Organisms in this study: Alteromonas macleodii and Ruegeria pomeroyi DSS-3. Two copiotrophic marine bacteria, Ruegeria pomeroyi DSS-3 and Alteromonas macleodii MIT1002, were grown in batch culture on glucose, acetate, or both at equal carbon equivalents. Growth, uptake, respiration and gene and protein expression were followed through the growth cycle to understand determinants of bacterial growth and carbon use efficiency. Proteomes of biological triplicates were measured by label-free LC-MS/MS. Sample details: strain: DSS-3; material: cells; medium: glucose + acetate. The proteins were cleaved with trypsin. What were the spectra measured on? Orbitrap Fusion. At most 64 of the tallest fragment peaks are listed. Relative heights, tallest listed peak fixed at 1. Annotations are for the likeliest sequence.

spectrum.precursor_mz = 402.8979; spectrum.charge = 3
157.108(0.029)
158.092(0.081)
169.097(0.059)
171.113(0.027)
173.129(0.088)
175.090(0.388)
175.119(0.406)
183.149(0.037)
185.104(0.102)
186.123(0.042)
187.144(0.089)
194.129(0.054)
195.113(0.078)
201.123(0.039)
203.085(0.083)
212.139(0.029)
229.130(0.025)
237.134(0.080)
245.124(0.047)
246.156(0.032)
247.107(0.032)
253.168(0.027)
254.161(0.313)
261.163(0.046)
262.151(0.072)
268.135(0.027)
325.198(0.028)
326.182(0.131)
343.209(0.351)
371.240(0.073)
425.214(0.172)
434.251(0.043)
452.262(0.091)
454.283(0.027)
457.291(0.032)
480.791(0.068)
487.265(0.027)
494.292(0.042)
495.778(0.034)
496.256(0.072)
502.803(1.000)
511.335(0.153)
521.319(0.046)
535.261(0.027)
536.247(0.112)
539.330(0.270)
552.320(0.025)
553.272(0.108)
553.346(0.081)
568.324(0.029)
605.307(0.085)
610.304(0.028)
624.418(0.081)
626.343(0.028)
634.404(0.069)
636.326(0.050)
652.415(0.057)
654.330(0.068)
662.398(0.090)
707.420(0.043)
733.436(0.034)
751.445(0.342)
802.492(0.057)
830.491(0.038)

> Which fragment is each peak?
175.12 is y1 +R; 246.16 is y2 +A; 343.21 is y3 +P; 553.35 is y5 +PL; 751.45 is y7 +PT; 502.80 is y9(2+) +PR; 568.32 is y10(2+) +M; 203.09 is b2 +AM; 157.11 is y1-H2O; 158.09 is y1-NH3; 229.13 is y2-NH3; 325.20 is y3-H2O; 326.18 is y3-NH3; 733.44 is y7-H2O; 494.29 is y9-NH3(2+); 636.33 is b6-H2O; 175.09 is a2; 169.10 is internal PA; 254.16 is internal PR; 452.26 is internal PRPT; 662.40 is internal PRPTPL

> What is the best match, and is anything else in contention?
AMPRPTPLPAR
Confidence: firm

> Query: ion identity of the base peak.
m/z 502.803 corresponds to y9(2+), i.e. the last 9 residues (PRPTPLPAR), charge 2+.

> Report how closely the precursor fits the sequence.
From the calculated m/z, 402.8974, an error of +1.3 ppm follows.